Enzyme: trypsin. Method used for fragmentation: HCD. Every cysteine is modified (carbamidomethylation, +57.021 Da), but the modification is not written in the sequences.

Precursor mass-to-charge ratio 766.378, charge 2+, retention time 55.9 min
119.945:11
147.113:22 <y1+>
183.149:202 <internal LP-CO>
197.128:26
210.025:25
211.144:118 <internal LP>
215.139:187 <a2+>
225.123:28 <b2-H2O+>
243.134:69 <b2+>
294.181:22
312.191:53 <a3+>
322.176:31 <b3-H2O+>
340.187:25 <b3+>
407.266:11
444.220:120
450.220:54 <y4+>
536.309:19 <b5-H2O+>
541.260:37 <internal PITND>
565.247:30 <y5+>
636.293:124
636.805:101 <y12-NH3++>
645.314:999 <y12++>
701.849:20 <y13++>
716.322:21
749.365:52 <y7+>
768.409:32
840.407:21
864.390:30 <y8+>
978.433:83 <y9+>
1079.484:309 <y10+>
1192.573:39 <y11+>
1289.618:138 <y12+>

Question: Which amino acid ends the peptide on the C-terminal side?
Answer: That is lysine (K).

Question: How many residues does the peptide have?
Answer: The peptide has 14 residues.

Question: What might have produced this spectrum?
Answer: {"ELPITNDIADSSEK": "99%"}

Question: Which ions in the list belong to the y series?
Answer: y1, y4, y5, y7, y8, y9, y10, y11, y12 and y13.